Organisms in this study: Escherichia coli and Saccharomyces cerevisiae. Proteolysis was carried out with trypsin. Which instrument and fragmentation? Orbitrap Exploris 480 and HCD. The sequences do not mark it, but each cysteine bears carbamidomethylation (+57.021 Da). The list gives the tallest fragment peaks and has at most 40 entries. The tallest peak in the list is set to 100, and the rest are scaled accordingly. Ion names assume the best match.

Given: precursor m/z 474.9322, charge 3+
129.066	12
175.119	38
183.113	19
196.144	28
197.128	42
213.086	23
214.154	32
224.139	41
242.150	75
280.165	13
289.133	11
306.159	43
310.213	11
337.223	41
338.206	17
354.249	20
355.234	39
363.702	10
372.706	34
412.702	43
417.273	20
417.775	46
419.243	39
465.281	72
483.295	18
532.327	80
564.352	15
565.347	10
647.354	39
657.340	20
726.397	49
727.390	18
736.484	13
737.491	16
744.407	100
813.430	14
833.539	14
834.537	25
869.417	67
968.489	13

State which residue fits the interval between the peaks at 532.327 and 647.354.
The step is 115.027; aspartate (D) has residue mass 115.027 and matches it.

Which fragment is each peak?
m/z 175.12: y1
m/z 306.16: y2
m/z 419.24: y3
m/z 532.33: y4
m/z 647.35: y5
m/z 744.41: y6
m/z 372.71: y6^2
m/z 338.21: b3
m/z 289.13: y2-17
m/z 726.40: y6-18
m/z 363.70: y6-18^2
m/z 197.13: a2
m/z 310.21: a3
m/z 213.09: PD internal
m/z 214.15: IQ-28 internal
m/z 242.15: IQ internal
m/z 355.23: LIQ internal

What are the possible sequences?
- (-17.03)-QLIQVNPDILMR, 0.99

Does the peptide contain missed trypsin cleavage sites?
It has none.

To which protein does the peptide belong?
cAMP-activated global transcriptional regulator CRP (crp, P0ACK0, Escherichia coli), residues 105 to 116.

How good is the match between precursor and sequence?
m/z (calc) = 474.9306; error = +3.3 ppm.

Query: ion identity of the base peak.
The ion y6 gives the peak at m/z 744.407; it corresponds to the last 6 residues (PDILMR), charge 1+.